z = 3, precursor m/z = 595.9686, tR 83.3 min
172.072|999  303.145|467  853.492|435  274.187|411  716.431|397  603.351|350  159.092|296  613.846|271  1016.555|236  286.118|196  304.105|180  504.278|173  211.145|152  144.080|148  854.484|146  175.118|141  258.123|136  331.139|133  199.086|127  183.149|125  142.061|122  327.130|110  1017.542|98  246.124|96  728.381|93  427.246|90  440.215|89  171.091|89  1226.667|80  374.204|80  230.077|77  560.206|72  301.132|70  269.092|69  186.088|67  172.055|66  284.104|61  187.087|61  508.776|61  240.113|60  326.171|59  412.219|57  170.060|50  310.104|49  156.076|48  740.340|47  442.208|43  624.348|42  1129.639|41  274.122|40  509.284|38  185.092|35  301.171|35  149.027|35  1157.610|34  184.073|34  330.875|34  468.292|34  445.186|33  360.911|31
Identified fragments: 159.092 [Imm-W] | 175.118 [y1] | 183.149 [internal PL-28] | 211.145 [internal PL] | 230.077 [internal ND] | 274.187 [y2] | 301.132 [internal WN] | 303.145 [a2] | 326.171 [internal DPL] | 327.130 [internal NDP] | 331.139 [b2] | 374.204 [internal PLY] | 427.246 [y7^2] | 440.215 [internal NDPL] | 445.186 [b3] | 504.278 [y4] | 508.776 [y8^2] | 560.206 [b4] | 603.351 [y5] | 613.846 [y10^2] | 624.348 [internal PLYHL] | 716.431 [y6] | 728.381 [y12^2] | 853.492 [y7] | 1016.555 [y8] | 1129.639 [y9] | 1226.667 [y10]
Best match: [Carbamidomethyl]-SWNDPLYHLVTEVR (more likely than not, 70%)

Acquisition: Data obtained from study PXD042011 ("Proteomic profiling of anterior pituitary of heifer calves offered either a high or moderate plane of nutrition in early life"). Source organism: Bos taurus. Conditions of this sample: material: anterior pituitary; treatment: high plane of nutrition; time: 21 weeks of age. For digestion, trypsin was used. Tandem mass spectra were obtained on Q Exactive HF by means of HCD fragmentation.